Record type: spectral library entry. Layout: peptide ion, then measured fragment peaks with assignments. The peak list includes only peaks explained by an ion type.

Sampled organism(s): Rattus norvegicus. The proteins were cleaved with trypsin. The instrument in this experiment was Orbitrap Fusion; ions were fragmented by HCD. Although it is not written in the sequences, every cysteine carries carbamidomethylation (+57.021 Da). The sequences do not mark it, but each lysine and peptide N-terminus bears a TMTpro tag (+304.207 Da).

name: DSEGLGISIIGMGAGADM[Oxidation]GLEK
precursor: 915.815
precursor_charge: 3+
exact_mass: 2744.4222
       m/z Intensität  Zuordnung
 1346.7462        688        b11
 1289.7274        620        b10
 1204.6470        780  y10-CH4SO
 1176.6429       1382         b9
 1158.6302       1182     b9-H2O
 1076.5906       1126   y8-CH4SO
 1063.5570       1779         b8
 1045.5472       2594     b8-H2O
 1012.5320        683         y6
  976.5250       2130         b7
  948.5326       1104         a7
  897.5045        646         y5
  863.4431       5676         b6
  833.5055        825   y5-CH4SO
  806.4207       3670         b5
  750.4681       2225         y4
  693.4475        618         y3
  693.3371       2813         b4
  636.3175        981         b3
  580.3623       3901         y2
  562.3508        673     y2-H2O
  451.3199      10000         y1
  420.2411       1662         b1
  392.2468        757         a1
  305.2144       4668 cleaved tag
  258.1447        838 internal GIS
  240.1343       1483 internal GIS-H2O
Posterior probability: 99%